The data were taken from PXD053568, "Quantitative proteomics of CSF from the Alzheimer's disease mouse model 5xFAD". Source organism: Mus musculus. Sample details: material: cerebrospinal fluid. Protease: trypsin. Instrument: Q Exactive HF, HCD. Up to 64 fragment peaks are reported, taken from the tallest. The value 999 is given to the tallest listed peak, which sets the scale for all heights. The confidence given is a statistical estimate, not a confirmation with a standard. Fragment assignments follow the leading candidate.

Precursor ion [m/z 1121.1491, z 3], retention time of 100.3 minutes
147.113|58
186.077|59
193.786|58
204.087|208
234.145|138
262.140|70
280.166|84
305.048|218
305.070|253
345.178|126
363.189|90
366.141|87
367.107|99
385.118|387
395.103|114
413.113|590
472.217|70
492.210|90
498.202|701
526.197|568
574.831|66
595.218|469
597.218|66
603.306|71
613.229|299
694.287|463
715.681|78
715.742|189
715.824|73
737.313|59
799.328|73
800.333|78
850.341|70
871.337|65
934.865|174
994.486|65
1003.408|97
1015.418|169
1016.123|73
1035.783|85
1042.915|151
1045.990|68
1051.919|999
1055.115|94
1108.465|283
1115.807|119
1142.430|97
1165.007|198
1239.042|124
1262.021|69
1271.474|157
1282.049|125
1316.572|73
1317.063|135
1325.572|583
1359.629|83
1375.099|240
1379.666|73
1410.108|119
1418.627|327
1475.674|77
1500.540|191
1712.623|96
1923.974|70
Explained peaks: 147.113 is y1; 234.145 is y2; 363.189 is y3; 694.287 is y6; 1142.430 is y10; 1271.474 is y11; 1500.540 is y13; 1712.623 is y15; 934.865 is y16++; 1051.919 is y18++; 1108.465 is y19++; 1165.007 is y20++; 1282.049 is y22++; 1325.572 is y23++; 1375.099 is y24++; 1418.627 is y25++; 413.113 is b4; 526.197 is b5; 613.229 is b6; 799.328 is b8; 1045.990 is b19++; 345.178 is y3-H2O; 1042.915 is y18-H2O++; 1316.572 is y23-H2O++; 1317.063 is y23-NH3++; 1410.108 is y25-NH3++; 395.103 is b4-H2O; 595.218 is b6-H2O; 1015.418 is b10-H2O; 385.118 is a4; 498.202 is a5
Leading candidate: C[Pyro-carbamidomethyl]DGPLSVSSFILPHRPDNDESC[Carbamidomethyl]NSSEDESK (confidence 0.70); alternatively something else (confidence 0.30)
Precursor neutral mass: 3360.425 Da